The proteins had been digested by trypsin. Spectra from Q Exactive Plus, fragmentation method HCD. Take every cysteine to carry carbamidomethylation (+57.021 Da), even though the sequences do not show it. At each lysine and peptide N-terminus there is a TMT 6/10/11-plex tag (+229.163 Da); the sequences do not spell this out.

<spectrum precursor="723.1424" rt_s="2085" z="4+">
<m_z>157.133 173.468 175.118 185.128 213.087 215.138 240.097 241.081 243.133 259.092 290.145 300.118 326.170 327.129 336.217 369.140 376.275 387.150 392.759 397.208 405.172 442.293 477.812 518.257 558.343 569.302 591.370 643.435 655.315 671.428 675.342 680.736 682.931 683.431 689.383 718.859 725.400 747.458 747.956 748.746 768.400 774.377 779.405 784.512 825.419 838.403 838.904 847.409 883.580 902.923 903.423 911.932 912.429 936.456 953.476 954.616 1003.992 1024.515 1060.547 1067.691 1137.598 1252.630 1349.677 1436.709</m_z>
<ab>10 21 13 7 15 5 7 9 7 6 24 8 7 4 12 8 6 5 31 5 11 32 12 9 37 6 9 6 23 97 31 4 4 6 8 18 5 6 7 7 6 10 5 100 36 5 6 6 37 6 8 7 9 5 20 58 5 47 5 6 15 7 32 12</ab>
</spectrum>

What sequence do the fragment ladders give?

The 4+ precursor ion, m/z 723.1424, has neutral mass 2888.540 Da.

y series, C-terminal end first, starting from the mass of water plus a proton (19.018):
y1 175.118: +156.100 = R
y2 290.145: +115.027 = D
y3 405.172: +115.027 = D
y4 518.257: +113.085 = L/I
y5 655.315: +137.058 = H
y6 768.400: +113.085 = L/I
y7 825.419: +57.019 = G
y8 953.476: +128.057 = Q
y9 1024.515: +71.039 = A
y10 1137.598: +113.083 = L/I
y11 1252.630: +115.032 = D
y12 1349.677: +97.047 = P
y13 1436.709: +87.032 = S
From the last y ion to the whole peptide (MH+): 1452.84 = an open gap

The b series goes from the N-terminus, and its starting value is a proton (1.007):
b(n) 558.343: +557.336 = an open gap
b(n) 671.428: +113.085 = L/I
b(n) 784.512: +113.084 = L/I
b(n) 883.580: +99.068 = V
b(n) 954.616: +71.036 = A
b(n) 1067.691: +113.075 = L/I

The complement of y 1436.709 lies 386.16 from b 1067.691: an open gap

That gives (557.336 Da)LLVAL(386.16 Da)SPDLAQGLHLDDR; these steps do not settle the rest. L = Leu or Ile.

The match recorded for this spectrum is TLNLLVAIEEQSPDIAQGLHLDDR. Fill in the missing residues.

The gap of 557.336 is [TMT6plex]-TLN, calculated 557.338.
The gap of 386.16 is EEQ, calculated 386.144.
The whole peptide comes to 2888.545 Da, against 2888.540 measured.

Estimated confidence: firm
Annotated peaks: 175.118 is y1, 290.145 is y2, 405.172 is y3, 518.257 is y4, 655.315 is y5, 768.400 is y6, 825.419 is y7, 953.476 is y8, 1024.515 is y9, 1137.598 is y10, 569.302 is y10++, 1252.630 is y11, 1349.677 is y12, 675.342 is y12++, 1436.709 is y13, 718.859 is y13++, 847.409 is y15++, 911.932 is y16++, 1003.992 is y18++, 558.343 is b3, 671.428 is b4, 784.512 is b5, 883.580 is b6, 954.616 is b7, 1067.691 is b8, 936.456 is y8-NH3, 774.377 is y14-NH3++, 838.403 is y15-H2O++, 902.923 is y16-H2O++, 903.423 is y16-NH3++, 643.435 is a4, 157.133 is AI-CO internal, 185.128 is AI internal, 213.087 is PD internal, 215.138 is IE-CO internal, 241.081 is EE-H2O internal, 243.133 is IE internal, 259.092 is EE internal, 300.118 is SPD internal, 326.170 is PDI internal, 369.140 is EEQ-H2O internal, 387.150 is EEQ internal, 397.208 is PDIA internal, 838.904 is y15-H2O++ isotope, 912.429 is y16++ isotope